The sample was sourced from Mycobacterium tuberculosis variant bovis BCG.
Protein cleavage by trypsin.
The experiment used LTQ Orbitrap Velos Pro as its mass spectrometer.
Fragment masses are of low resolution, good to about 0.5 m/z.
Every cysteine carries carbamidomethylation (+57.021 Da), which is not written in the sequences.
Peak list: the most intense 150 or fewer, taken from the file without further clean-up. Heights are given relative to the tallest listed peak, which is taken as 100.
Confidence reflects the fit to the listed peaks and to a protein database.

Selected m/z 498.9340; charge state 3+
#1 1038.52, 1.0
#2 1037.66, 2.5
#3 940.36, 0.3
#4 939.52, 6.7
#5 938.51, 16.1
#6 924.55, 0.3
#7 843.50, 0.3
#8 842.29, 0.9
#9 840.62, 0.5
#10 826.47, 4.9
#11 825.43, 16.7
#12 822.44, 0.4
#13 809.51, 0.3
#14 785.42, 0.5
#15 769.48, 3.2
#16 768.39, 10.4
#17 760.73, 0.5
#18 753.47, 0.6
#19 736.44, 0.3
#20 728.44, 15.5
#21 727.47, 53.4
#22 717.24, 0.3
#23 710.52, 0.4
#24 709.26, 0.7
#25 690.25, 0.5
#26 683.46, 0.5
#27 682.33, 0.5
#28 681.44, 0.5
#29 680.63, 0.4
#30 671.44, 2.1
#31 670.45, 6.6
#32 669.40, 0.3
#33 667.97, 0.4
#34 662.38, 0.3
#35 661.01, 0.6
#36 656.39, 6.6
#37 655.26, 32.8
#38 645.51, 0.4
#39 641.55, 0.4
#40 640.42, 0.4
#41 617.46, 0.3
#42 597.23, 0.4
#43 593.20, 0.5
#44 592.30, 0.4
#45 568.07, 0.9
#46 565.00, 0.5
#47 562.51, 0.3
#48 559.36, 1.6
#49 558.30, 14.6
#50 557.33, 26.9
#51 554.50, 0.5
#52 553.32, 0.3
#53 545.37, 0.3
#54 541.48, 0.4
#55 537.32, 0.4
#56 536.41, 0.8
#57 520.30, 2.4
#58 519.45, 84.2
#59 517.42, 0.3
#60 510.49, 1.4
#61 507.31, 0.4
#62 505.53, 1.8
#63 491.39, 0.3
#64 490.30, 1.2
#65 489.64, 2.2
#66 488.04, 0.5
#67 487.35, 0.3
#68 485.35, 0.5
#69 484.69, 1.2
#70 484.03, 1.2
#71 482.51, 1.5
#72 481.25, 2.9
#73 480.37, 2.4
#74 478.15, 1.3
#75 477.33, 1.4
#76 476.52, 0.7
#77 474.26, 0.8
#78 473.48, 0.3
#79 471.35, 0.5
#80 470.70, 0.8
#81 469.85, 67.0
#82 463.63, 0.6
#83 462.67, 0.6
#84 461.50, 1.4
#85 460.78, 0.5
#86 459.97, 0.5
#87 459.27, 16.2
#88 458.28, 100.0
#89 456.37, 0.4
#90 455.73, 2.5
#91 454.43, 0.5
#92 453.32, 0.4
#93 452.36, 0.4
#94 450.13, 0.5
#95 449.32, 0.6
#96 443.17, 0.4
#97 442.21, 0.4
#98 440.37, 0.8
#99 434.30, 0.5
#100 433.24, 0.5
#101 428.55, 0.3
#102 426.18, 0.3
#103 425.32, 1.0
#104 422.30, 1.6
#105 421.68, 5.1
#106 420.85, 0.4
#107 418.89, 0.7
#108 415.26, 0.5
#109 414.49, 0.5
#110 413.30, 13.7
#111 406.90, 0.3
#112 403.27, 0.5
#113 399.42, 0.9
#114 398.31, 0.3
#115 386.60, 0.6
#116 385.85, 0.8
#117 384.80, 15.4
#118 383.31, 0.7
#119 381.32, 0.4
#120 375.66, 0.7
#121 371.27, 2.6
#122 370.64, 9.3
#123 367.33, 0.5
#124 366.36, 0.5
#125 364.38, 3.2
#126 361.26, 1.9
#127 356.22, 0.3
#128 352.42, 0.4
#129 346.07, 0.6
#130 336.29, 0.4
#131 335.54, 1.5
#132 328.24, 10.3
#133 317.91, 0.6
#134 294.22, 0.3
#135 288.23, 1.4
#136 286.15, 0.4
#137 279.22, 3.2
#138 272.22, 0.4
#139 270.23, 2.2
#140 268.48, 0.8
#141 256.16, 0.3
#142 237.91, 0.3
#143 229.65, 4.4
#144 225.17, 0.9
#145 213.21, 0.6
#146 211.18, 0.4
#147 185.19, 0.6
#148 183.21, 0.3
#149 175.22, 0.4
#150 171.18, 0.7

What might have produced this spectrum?
* HFASDPIGLVPWR (confidence 99%)

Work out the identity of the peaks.
229.65 y3 2+ | 279.22 y4 2+ | 328.24 a3 or b6 2+ | 364.38 y6 2+ | 384.80 b7 2+ | 413.30 b8 2+ | 458.28 y3 | 459.27 y3 iso1 | 519.45 b10 2+ | 557.33 y4 | 655.26 b6 | 656.39 b6 iso1 | 670.45 y5 | 671.44 y5 iso1 | 727.47 y6 | 728.44 y6 iso1 | 768.39 b7 | 769.48 b7 iso1 | 825.43 b8 | 826.47 b8 iso1 | 938.51 b9 | 939.52 b9 iso1 | 1037.66 b10 | 1038.52 b10 iso1

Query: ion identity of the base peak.
m/z 458.28 is due to y3, that is, the last 3 residues (PWR), charge 1+.

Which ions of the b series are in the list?
b6, b7, b8, b9 and b10.